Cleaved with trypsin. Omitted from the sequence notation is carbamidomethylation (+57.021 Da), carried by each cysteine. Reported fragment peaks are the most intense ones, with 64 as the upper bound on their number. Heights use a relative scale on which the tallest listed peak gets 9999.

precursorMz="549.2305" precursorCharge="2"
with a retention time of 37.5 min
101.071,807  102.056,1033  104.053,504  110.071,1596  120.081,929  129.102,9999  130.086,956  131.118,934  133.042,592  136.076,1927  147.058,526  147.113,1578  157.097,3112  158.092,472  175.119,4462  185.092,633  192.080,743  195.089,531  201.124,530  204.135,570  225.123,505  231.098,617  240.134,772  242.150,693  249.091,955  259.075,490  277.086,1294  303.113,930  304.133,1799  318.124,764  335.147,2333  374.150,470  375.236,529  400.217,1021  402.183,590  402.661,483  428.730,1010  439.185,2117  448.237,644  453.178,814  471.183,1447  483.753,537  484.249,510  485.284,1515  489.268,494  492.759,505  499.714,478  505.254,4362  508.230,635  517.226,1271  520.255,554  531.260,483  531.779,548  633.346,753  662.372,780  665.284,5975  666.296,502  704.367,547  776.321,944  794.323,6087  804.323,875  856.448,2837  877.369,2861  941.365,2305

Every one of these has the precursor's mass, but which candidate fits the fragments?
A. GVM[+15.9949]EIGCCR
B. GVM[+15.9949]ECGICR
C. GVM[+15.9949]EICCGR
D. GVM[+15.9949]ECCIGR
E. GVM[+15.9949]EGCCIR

The answer is B. Matches among the b and y ions: 8 for A, 10 for B, 7 for C, 8 for D and 8 for E.

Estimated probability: 99%
Peak identities:
102.056: imm E
104.053: imm M
129.102: a2
133.042: imm C(cam)
157.097: b2
158.092: y1-NH3
175.119: y1
240.134: b3-CH4SO
249.091: internal-M[+15.9949]E-CO
259.075: internal-M[+15.9949]E-H2O
277.086: internal-M[+15.9949]E
304.133: b3
318.124: y2-NH3
335.147: y2
439.185: y7-CH4SO²⁺
448.237: y3
471.183: y7²⁺
505.254: y4
665.284: y5
776.321: y6-H2O
794.323: y6
877.369: y7-CH4SO
941.365: y7